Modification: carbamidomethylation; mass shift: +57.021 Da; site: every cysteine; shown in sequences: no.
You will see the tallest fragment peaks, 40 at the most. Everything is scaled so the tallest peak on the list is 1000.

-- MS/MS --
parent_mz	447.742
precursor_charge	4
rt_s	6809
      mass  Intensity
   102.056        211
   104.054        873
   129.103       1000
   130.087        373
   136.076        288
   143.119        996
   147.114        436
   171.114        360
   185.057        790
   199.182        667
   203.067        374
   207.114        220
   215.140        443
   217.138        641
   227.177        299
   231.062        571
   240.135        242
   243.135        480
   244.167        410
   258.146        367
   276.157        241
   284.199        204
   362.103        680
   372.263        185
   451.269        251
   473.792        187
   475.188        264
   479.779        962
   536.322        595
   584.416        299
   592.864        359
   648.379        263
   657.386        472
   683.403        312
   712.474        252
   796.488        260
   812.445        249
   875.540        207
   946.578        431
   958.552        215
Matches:
  DDMIELLGPRPFKEK (confidence 0.99)
Chemical formula: C80H130N20O24S; Theoretical neutral mass: 1786.9288 Da; Share of listed intensity explained: 71%; Backbone bonds with an ion: 10 of 14; Taxon: Drosophila melanogaster
Peak annotations:
147.114 → y1
276.157 → y2
648.379 → y5
451.269 → y7^2
958.552 → y8
479.779 → y8^2
536.322 → y9^2
592.864 → y10^2
657.386 → y11^2
231.062 → b2
362.103 → b3
475.188 → b4
129.103 → y1-18
130.087 → y1-17
258.146 → y2-18
203.067 → a2
143.119 → internal-LG-28
171.114 → internal-LG
199.182 → internal-LL-28
215.140 → internal-IE-28
227.177 → internal-LL
243.135 → internal-IE
284.199 → internal-LLG
102.056 → Imm-E
104.054 → Imm-M

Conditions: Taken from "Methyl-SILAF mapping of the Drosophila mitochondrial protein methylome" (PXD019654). Biological source: Drosophila melanogaster. Protease for the digest: trypsin. Peptide fragmentation: HCD.